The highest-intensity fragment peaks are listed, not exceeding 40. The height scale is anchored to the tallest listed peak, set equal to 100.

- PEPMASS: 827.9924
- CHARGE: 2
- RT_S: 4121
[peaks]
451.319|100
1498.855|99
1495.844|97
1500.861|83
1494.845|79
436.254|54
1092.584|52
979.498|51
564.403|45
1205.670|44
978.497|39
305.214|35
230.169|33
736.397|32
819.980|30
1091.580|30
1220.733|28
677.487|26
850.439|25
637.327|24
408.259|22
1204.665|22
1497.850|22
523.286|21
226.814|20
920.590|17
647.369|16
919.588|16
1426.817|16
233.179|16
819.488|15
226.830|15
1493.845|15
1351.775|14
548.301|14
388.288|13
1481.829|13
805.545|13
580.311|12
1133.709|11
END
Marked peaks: tag ion 305.21, a1 408.26, b1 436.25, y1 451.32, b2 523.29, y2 564.40, b3 580.31, b4 637.33, y3 677.49, b5 736.40, y4 805.55, b6 850.44, y5 919.59, y5 isotope 920.59, b7 978.50, b8 1091.58, b9 1204.67
Likeliest peptide: [+304.2071]-MSGGVNQLLK[+304.2071]
Confidence: 0.99
Modified residues: a TMTpro tag on the N-terminus and a TMTpro tag on K10; Chemical formula: C60[13C]14H129N15[15N]4O20S; Error: -1.8 ppm; Intensity explained: 40%; Cleavages seen: 9 of 9; From protein: Dihydrolipoyl dehydrogenase (pdhD, Q6MPR7); Taxon: Bdellovibrio bacteriovorus; Neutral mass: 1653.970 Da; Order taken from the database: none

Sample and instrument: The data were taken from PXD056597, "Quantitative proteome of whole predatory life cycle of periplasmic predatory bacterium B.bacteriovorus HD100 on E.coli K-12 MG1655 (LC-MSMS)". The sample was taken from Bdellovibrio bacteriovorus HD100. Experimental condition: strain: HD100 and K-12 MG1655; material: cell pellet; genotype: wild type; medium: Ca/HEPES buffer. Digestion: trypsin. Source instrument: Orbitrap Fusion Lumos.